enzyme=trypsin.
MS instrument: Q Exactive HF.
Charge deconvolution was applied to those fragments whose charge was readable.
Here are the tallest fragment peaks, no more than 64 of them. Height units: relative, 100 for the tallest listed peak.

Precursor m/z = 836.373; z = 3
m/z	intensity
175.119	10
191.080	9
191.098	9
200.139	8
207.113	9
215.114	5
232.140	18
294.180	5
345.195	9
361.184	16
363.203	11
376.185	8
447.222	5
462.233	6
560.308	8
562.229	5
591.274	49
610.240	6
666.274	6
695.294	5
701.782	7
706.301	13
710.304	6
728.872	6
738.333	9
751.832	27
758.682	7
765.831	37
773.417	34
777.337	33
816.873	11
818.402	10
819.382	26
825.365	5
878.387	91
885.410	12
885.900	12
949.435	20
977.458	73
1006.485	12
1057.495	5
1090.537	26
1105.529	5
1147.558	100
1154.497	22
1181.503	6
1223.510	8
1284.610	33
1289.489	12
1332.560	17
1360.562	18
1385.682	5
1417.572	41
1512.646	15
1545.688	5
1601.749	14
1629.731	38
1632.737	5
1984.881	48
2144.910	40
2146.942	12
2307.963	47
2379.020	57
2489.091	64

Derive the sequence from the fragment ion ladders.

The neutral mass of the precursor (m/z 836.373, 3+) is 2506.097 Da.

y ions, from the C-terminus, starting at water plus a proton (19.018):
y1 175.119: +156.101 = R
y2 232.140: +57.021 = G
y3 361.184: +129.044 = E
y5 591.274: +230.090 = a gap that may be E + T, or M + V (this step gives no order)
y6 706.301: +115.027 = D
y7 777.337: +71.036 = A
y8 878.387: +101.050 = T
y9 977.458: +99.071 = V
y10 1090.537: +113.079 = L/I
y11 1147.558: +57.021 = G
y12 1284.610: +137.052 = H
y14 1545.688: +261.078 = a gap that may be C(+57.02) + T, or M(+15.99) + N (this step gives no order)
y15 1632.737: +87.049 = S
y 1984.881: +352.144 = a gap that this step does not resolve
y 2144.910: +160.029 = C(+57.02)
y 2307.963: +163.053 = Y
y 2379.020: +71.057 = A
Difference between MH+ and the last y ion: 128.08 = K

b ions, from the N-terminus, starting at a proton (1.007):
b2 200.139: +199.132 = a gap that may be A + K (this step gives no order)
b3 363.203: +163.064 = Y
b 738.333: +375.130 = a gap that this step does not resolve
b 1223.510: +485.177 = a gap that this step does not resolve
b 1360.562: +137.052 = H
b 1417.572: +57.010 = G
b 1629.731: +212.159 = a gap that may be L/I + V (this step gives no order)
b 2146.942: +517.211 = a gap that this step does not resolve
How far from the last b ion to MH+ minus water? 342.15 = a gap that this step does not resolve

Between the cleavages of b 738.333 and y 1984.881, by the precursor mass: 215.10 = a gap that may be N + T, or Q + S (this step gives no order)
Between the cleavages of b 738.333 and y 1632.737, by the precursor mass: 137.04 = H

Partial sequence: KAYC[Carbamidomethyl]{215.10}HS{261.078}HGLVTAD{230.090}EGR. Each L may be isoleucine.

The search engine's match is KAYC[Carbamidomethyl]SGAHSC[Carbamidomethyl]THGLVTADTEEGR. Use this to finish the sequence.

215.10 = SGA (calculated 215.091)
261.078 = C[Carbamidomethyl]T (calculated 261.078)
230.090 = TE (calculated 230.090)
Whole peptide: calculated 2506.097 Da, measured 2506.097.

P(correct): 0.99
Fragment annotation: 1147.56: y11; 878.39: y8; 977.46: y9; 2379.02: y22; 591.27: y5; 1984.88: y19; 2307.96: y21; 1417.57: b13; 2144.91: y20; 1629.73: b15; 765.83: b14^2; 1284.61: y12; 777.34: y7; 1090.54: y10; 1154.50: y21^2; 949.44: y18^2; 1360.56: b12; 232.14: y2; 1332.56: a12; 361.18: y3; 1512.65: b14-18; 706.30: y6; 2146.94: b20; 885.41: y16^2; 816.87: y15^2; 363.20: b3; 175.12: y1; 738.33: b7; 345.20: b3-18; 1223.51: b11; 200.14: b2; 1181.50: y22-17^2; 1385.68: y13; 1632.74: y15; 215.11: y2-17; 1545.69: y14